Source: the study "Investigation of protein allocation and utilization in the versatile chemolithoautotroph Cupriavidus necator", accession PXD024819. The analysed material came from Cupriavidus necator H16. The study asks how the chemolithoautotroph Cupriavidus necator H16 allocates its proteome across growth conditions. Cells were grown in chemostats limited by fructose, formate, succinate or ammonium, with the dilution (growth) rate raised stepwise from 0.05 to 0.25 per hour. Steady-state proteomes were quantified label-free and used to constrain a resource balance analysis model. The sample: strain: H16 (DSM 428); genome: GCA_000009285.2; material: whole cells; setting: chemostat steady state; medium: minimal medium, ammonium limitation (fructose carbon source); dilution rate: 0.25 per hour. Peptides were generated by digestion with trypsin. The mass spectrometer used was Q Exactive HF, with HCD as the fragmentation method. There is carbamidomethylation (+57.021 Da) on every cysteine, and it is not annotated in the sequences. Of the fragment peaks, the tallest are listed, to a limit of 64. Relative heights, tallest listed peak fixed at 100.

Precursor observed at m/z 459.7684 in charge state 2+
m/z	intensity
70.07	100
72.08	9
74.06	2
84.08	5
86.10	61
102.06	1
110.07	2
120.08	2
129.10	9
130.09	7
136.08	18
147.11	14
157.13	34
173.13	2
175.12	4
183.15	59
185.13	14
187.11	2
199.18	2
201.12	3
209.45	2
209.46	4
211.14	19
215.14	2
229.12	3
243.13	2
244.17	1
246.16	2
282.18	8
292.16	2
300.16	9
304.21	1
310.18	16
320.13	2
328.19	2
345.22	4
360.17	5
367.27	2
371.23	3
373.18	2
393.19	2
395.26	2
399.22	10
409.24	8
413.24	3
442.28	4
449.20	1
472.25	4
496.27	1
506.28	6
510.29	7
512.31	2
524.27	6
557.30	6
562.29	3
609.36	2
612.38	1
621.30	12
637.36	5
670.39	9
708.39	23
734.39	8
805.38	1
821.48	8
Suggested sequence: PLAIDVYK
Confidence: very high, 99%
Elemental formula: C44H71N9O12
Calculated monoisotopic mass: 917.5222 Da
Bonds covered: 7 of 7
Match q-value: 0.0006
Protein: DUF411 domain-containing protein (H16_A1333, Q0KBZ8)
Location: 33-40
Measured neutral mass: 917.522 Da
Order not fixed by the main ion series: none
Fragment ions: {"70.07": "imm(P)", "72.08": "imm(V)", "84.08": "imm(K-NH3)", "86.10": "imm(L/I)", "129.10": "y1-H2O", "130.09": "y1-NH3", "136.08": "imm(Y)", "147.11": "y1", "157.13": "int(LA-CO)", "183.15": "a2", "185.13": "int(LA)", "201.12": "int(ID-CO)", "211.14": "b2", "229.12": "int(ID)", "282.18": "b3", "292.16": "y2-H2O", "300.16": "int(AID)", "310.18": "y2", "328.19": "int(IDV)", "367.27": "a4", "395.26": "b4", "399.22": "int(AIDV)", "409.24": "y3", "413.24": "int(LAID)", "510.29": "b5", "524.27": "y4", "609.36": "b6", "637.36": "y5", "708.39": "y6", "821.48": "y7"}